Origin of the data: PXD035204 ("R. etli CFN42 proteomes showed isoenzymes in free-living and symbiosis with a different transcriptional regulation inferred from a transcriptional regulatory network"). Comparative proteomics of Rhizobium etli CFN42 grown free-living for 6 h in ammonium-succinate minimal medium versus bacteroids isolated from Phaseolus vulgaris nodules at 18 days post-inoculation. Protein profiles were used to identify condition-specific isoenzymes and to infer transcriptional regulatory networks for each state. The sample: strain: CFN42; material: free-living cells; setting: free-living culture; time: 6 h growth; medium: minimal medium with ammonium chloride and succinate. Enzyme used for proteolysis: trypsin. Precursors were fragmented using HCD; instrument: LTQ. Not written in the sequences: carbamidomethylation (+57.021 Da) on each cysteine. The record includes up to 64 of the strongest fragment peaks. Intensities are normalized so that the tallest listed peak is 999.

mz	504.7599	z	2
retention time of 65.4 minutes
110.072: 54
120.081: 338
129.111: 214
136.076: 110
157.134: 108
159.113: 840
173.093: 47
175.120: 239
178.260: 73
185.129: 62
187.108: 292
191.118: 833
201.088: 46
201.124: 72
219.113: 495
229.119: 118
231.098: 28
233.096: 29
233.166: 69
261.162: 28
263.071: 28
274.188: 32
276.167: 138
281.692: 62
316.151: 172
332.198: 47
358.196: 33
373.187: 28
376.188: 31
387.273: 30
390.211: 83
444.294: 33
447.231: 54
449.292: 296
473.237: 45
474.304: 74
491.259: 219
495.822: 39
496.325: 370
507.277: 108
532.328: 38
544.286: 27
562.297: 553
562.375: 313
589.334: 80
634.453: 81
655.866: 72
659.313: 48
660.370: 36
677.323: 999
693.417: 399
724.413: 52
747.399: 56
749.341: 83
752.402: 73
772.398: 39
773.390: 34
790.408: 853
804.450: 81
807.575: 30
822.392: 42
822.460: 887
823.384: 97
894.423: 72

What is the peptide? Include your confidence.
AFLDATTNR (98%)

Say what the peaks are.
120.081 (immonium F), 173.093 (int(AT)), 175.120 (y1), 191.118 (a2), 201.124 (int(LD-CO)), 219.113 (b2), 229.119 (int(LD)), 233.166 (int(FL-CO)), 261.162 (int(FL)), 332.198 (b3), 373.187 (y3-NH3), 376.188 (int(FLD)), 390.211 (y3), 491.259 (y4), 544.286 (y5-H2O), 562.297 (y5), 659.313 (y6-H2O), 677.323 (y6), 772.398 (y7-H2O), 790.408 (y7)

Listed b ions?
b2 and b3.

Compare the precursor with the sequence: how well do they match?
Calc. m/z 504.7591, error +1.6 ppm.